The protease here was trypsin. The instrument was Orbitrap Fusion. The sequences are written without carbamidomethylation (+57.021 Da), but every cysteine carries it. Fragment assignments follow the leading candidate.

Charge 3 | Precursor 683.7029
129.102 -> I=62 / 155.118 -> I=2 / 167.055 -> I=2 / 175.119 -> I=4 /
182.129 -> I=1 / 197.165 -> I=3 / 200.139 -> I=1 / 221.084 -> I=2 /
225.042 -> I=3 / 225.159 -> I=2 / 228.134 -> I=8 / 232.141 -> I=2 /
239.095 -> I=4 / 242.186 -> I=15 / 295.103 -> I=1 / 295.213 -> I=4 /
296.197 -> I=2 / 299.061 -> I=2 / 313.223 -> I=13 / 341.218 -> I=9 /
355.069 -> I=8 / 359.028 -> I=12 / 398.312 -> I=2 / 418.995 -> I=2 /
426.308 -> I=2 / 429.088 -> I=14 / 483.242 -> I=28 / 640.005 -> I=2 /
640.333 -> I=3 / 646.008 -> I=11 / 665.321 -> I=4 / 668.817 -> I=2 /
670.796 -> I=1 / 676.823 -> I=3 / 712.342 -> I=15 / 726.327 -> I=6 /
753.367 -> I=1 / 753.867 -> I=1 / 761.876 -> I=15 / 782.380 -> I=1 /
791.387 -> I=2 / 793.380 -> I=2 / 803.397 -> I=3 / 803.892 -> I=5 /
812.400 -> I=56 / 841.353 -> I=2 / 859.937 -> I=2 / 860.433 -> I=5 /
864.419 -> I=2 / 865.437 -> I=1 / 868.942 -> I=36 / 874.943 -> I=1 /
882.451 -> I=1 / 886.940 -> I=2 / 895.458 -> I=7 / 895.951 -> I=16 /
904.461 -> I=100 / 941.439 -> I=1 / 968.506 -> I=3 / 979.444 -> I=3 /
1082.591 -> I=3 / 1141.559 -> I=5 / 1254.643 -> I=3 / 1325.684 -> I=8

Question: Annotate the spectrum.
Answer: 904.461: y16^2; 812.400: y14^2; 868.942: y15^2; 483.242: y4; 895.951: y16-NH3^2; 242.186: b2; 712.342: y12^2; 761.876: y13^2; 313.223: b3; 646.008: y17^3; 895.458: y16-H2O^2; 726.327: y6; 803.892: y14-NH3^2; 860.433: y15-NH3^2; 175.119: y1; 295.213: b3-H2O; 803.397: y14-H2O^2; 676.823: y11^2; 968.506: y17^2; 979.444: y8-H2O; 841.353: y7; 296.197: b3-NH3; 225.159: b2-NH3; 398.312: a4; 426.308: b4; 859.937: y15-H2O^2; 232.141: y2; 753.867: y13-NH3^2 M+1; 200.139: internal-KA; 753.367: y13-NH3^2

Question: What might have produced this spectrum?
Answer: LKAITVANQIRDQDHNGR
Assignment confidence: very strong